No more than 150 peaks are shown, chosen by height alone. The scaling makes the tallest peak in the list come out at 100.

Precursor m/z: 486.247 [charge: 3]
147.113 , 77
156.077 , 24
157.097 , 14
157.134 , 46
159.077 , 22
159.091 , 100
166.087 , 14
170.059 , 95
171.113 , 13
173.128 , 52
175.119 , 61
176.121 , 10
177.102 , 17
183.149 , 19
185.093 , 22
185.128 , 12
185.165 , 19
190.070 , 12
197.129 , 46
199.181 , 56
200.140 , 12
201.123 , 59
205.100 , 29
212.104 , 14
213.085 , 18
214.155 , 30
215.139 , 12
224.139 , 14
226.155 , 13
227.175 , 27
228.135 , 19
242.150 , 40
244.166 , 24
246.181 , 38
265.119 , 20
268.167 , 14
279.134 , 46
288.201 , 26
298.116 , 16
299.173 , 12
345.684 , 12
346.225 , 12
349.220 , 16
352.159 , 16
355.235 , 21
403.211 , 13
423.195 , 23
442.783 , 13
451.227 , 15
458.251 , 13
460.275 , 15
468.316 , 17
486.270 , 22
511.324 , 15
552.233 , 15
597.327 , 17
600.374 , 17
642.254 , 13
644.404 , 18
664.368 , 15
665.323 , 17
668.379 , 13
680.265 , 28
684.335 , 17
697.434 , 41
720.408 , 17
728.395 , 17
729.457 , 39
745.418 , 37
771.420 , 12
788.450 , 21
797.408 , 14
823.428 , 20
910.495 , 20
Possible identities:
#1 WQTMIEAHVDVK (near certain, 99%)
Elemental formula: C65H101N17O19S
Explained intensity: 17%
Bond coverage: 7 of 11
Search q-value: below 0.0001
Fragment assignments: 147.113 is y1+, 159.091 is imm W, 246.181 is y2+, 298.116 is b2-NH3+, 299.173 is y5++, 460.275 is y4+, 597.327 is y5+, 668.379 is y6+, 797.408 is y7+, 910.495 is y8+

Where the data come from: Source species: Homo sapiens. Recorded for this sample: material: cells; extract: streptavidin pull-down of biotinylated proteins. Proteins were subjected to digestion with trypsin. Acquisition instrument: Q Exactive HF. Fragment m/z values are singly charged equivalents where a charge could be assigned, and as recorded otherwise.